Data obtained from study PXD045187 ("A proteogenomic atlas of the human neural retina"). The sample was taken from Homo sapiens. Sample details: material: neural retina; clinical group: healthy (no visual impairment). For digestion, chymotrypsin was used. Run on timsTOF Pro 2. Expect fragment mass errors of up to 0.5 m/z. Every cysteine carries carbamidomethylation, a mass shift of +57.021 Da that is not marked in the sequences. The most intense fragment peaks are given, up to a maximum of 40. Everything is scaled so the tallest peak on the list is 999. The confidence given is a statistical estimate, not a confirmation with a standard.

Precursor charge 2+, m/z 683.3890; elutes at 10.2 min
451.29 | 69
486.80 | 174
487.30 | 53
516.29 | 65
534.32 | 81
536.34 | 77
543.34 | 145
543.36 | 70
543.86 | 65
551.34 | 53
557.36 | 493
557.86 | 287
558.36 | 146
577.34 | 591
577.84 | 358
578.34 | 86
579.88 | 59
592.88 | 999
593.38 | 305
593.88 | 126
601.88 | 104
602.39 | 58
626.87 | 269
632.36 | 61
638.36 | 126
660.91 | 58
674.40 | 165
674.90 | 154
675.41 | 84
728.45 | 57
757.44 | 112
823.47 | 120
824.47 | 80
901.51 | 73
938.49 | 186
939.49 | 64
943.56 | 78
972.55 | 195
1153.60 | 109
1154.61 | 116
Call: LVSKDGKSKGIAY (near certain)
Molecular formula: C61H104N16O19
Calculated monoisotopic mass: 1364.7664 Da
Mass error: -2.1 ppm
Matched intensity: 57%
Bonds covered: 9 of 12
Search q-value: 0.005
From protein: Nucleolin (NCL, P19338)
Residues: 421-433
Specificity: one end was not made by the enzyme
Order not shown by the fragments: S3-K4, G6-K7, G10-I11
Matched peaks:
mz,ion
551.34,y5
638.36,y6
823.47,y8
938.49,y9
1153.60,y11
577.34,y11++
626.87,y12++
543.34,b5
728.45,b7
943.56,b9
557.36,b11++
592.88,b12++
972.55,a10
674.40,precursor-H2O++
824.47,y8 M+1
939.49,y9 M+1